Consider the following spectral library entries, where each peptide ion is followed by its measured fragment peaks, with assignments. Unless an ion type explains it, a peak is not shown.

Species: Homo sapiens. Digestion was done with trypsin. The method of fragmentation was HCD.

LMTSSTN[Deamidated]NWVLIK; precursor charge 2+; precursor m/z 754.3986
129.102:0.20 y1-H2O
130.087:0.27 y1-NH3
147.113:0.38 y1
159.092:0.05 Imm-W
161.093:0.10 internal TS-CO
171.077:0.15 internal TS-H2O
189.087:0.08 internal TS
199.181:0.10 internal LI-CO
205.100:0.03 internal MT-CO
213.160:0.03 internal VL
217.137:1.00 a2
227.176:0.05 internal LI
233.095:0.16 internal MT
242.186:0.03 y2-H2O
245.132:0.41 b2
260.197:0.24 y2
301.129:0.02 internal NW
328.168:0.04 b3-H2O
346.180:0.12 b3
373.281:0.40 y3
399.241:0.05 internal WVL
400.197:0.08 internal NWV
415.205:0.04 b4-H2O
472.350:0.20 y4
513.287:0.03 internal NWVL
658.430:0.08 y5
772.475:0.17 y6
887.509:0.16 y7
988.554:0.17 y8
1057.567:0.02 y9-H2O
1075.582:0.25 y9
1117.510:0.02 b10-H2O
1162.617:0.19 y10
1263.658:0.22 y11
Match confidence: 0.95

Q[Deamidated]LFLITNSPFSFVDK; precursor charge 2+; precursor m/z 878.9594
120.081:0.09 Imm-F
147.113:0.02 y1
215.139:0.11 a2
233.165:0.02 internal LF-CO
243.134:0.26 b2
261.160:0.07 internal LF
262.139:0.13 y2
361.208:0.09 y3
372.191:0.14 b3-H2O
374.246:0.02 internal LFL
390.201:0.49 b3
475.291:0.10 a4
485.273:0.14 b4-H2O
503.287:0.49 b4
508.275:0.06 y4
588.378:0.06 a5
595.311:0.02 y5
598.361:0.03 b5-H2O
616.370:0.20 b5
699.406:0.07 b6-H2O
717.415:0.03 b6
749.387:0.03 y13-NH3²⁺
757.895:0.11 y13²⁺
839.428:0.28 y7
869.954:0.08 parent-H2O²⁺
901.468:0.03 b8-NH3
918.498:0.07 b8
926.461:0.23 y8
1023.487:0.03 y9-NH3
1040.507:0.29 y9
1124.525:0.10 y10-NH3
1141.551:1.00 y10
1254.634:0.46 y11
1350.700:0.04 y12-NH3
1367.727:0.24 y12
Match confidence: 0.99